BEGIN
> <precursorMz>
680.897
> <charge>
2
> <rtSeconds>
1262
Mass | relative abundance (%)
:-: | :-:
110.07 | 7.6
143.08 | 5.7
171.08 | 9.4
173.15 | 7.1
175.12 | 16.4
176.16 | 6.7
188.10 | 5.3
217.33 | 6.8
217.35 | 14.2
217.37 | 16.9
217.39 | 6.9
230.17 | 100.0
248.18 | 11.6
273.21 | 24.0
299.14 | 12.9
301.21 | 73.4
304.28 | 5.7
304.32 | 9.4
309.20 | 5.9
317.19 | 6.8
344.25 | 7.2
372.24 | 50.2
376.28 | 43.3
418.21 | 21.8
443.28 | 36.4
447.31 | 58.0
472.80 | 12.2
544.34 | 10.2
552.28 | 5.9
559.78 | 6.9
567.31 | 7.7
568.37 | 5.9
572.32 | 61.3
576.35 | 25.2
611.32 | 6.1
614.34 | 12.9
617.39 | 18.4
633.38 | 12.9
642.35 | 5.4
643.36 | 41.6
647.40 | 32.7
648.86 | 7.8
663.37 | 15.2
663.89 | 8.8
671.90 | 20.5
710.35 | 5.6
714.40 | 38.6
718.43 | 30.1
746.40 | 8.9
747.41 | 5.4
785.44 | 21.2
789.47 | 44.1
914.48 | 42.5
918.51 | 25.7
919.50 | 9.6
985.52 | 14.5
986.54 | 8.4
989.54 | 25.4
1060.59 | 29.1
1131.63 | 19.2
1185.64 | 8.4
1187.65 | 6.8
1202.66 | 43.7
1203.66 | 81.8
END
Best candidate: (tmt)-AAAEAAAEAK(tmt) [confident, 99%]
Formula: C53[13C]8H103N13[15N]2O19
Bonds covered: 9 of 9
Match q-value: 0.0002
Source protein: Melanoma-associated antigen D1 (Maged2, A0A0G2K8U1)
Protein's organism: Rattus norvegicus
Precursor neutral mass: 1359.779 Da
Marked peaks:
mz,ion
230.17,tag ion
301.21,b1
572.32,b4
447.31,y2
372.24,b2
789.47,y6
376.28,y1
914.48,b8
643.36,b5
714.40,b6
443.28,b3
647.40,y4
718.43,y5
1060.59,y9
918.51,y7
989.54,y8
576.35,y3
273.21,a1
785.44,b7
671.90,parent-H2O²⁺
985.52,b9
344.25,a2
143.08,int AA

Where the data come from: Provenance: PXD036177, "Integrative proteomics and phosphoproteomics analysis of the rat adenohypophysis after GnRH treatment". Organism of origin: Rattus norvegicus. Experimental condition: material: adenohypophysis; multiplexed conditions: negative control and GnRH (gonadorelin) treated. Digestion was done with trypsin. Fragment spectra were generated by HCD and measured on Q Exactive HF.